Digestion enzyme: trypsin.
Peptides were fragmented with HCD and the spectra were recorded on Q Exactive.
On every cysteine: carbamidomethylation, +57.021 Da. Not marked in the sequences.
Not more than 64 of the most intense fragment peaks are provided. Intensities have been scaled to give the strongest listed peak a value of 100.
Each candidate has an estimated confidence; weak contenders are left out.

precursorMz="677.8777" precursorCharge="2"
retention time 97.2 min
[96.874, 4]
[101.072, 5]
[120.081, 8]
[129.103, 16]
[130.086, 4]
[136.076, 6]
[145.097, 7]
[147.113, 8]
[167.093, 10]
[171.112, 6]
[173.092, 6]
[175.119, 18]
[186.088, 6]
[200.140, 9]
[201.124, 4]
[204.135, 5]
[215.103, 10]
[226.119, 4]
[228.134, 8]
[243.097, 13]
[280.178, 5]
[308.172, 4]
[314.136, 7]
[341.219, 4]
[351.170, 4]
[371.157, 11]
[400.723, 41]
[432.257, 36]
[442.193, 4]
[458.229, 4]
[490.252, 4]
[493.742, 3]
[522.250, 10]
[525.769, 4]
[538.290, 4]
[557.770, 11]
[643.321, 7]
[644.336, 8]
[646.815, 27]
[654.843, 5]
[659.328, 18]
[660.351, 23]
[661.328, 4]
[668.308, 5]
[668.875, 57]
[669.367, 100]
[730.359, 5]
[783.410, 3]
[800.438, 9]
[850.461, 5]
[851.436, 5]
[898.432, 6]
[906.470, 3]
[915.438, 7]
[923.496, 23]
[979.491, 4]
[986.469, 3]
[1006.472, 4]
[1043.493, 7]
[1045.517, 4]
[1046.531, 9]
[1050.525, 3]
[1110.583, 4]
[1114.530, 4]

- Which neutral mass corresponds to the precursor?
  Neutral mass = 2 × (m/z − 1.00728) = 1353.741 Da.

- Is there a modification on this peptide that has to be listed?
  No, there is none to report.

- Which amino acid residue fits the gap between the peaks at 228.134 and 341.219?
  The gap comes to 113.085. The residue that fits is leucine or isoleucine (L/I), residue mass 113.084.

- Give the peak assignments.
  175.119 y1, 432.257 y4, 644.336 y6, 800.438 y7, 400.723 y7++, 228.134 b2, 341.219 b3, 923.496 b8, 783.410 y7-NH3, 898.432 y8-NH3, 1110.583 y10-NH3, 538.290 b5-NH3, 906.470 b8-NH3, 101.072 a1, 200.140 a2, 668.875 prec-H2O++, 669.367 prec-NH3++, 201.124 LS internal, 215.103 VD internal

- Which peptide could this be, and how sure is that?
  1. QVLVDRPDLSGR [confident]

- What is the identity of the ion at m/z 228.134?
  m/z 228.134 represents b2, namely the first 2 residues (QV), charge 1+.

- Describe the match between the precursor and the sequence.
  A theoretical m/z of 677.8755 puts the error at +3.2 ppm.

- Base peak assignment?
  What appears at m/z 669.367 is prec-NH3++, namely the whole peptide after loss of ammonia.

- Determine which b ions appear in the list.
  b2, b3 and b8.